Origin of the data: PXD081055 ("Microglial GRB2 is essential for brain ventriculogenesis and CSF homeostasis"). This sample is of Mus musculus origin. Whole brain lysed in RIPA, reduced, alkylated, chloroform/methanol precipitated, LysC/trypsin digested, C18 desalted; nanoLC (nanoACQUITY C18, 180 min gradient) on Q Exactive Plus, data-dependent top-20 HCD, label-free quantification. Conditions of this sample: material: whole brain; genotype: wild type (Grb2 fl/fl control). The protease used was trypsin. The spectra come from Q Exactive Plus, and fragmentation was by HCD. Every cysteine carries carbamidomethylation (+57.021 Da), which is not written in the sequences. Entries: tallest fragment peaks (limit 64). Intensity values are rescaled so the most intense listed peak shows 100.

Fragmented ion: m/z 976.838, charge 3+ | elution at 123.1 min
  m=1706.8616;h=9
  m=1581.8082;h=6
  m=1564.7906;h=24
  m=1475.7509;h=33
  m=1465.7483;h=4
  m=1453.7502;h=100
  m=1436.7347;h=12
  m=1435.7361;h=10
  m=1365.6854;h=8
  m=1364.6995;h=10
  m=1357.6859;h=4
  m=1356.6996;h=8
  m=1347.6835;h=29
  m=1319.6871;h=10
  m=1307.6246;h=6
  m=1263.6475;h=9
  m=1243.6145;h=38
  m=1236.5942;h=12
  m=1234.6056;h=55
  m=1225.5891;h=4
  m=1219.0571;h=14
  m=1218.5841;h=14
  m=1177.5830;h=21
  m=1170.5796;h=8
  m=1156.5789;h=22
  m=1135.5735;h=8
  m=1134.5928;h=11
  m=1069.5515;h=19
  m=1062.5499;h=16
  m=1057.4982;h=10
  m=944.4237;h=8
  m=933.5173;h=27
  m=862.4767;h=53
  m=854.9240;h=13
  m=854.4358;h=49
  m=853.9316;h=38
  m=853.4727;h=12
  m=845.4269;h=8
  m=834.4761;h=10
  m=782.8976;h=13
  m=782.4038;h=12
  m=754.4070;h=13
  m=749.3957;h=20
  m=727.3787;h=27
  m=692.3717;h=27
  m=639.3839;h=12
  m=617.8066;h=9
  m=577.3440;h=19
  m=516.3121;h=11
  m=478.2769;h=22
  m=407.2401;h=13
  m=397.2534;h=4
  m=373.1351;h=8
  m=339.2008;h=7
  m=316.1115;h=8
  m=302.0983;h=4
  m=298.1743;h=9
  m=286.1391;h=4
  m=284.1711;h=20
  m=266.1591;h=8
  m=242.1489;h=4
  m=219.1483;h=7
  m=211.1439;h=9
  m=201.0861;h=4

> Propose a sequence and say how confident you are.
AVVHAVDGIAEN[Deamidated]GIQPLSSSEVDELIHK (prob. 0.98)

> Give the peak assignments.
201.09 → internal-AE
211.14 → internal-PL
242.15 → internal-IQ
266.16 → y2-18
284.17 → y2
286.14 → internal-AVD
298.17 → internal-PLS
302.10 → internal-EN[Deamidated]G
316.11 → internal-AEN[Deamidated]
339.20 → internal-IQP
373.14 → internal-AEN[Deamidated]G
397.25 → y3
407.24 → b4
478.28 → b5
577.34 → b6
617.81 → b13^2
639.38 → y5
692.37 → b7
727.38 → y13^2
749.40 → b8
754.41 → y6
782.40 → y14-18^2
782.90 → y14-17^2
834.48 → a9
853.47 → y7
862.48 → b9
933.52 → b10
1062.55 → b11
1069.55 → y9
1156.58 → y10
1177.58 → b12
1234.61 → b13
1243.61 → y11
1319.69 → a14
1347.68 → b14
1356.70 → y12
1435.74 → y13-18
1436.73 → y13-17
1453.75 → y13
1475.75 → b15
1564.79 → y14-17
1581.81 → y14

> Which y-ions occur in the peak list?
y2, y3, y5, y6, y7, y9, y10, y11, y12, y13 and y14.

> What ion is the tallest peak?
You are looking at y13 at m/z 1453.7502, which corresponds to the last 13 residues (PLSSSEVDELIHK), charge 1+.